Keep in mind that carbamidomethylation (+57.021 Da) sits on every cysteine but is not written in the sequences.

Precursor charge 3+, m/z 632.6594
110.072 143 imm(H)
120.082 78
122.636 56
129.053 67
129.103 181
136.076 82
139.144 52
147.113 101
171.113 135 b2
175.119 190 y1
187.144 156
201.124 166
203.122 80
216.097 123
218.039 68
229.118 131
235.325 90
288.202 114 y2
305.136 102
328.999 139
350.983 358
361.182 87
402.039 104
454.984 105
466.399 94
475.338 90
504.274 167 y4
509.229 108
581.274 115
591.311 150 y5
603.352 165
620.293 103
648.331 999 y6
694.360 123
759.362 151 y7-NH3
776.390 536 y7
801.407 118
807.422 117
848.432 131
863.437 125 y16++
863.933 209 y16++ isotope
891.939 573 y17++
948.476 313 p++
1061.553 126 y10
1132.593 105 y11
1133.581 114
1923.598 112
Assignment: LGNDNIHALTAQGSSELR
How sure: high, 99%
Other contenders: n/a
Mods: none | Theoretical neutral mass: 1894.9497 Da | Precursor error: +3.5 ppm | Explained intensity: 52% | Taxon: Homo sapiens | Order not shown by the fragments: N3-H7, L9-A11, S15-E16

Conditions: Sampled organism(s): Homo sapiens. Method used for fragmentation: HCD.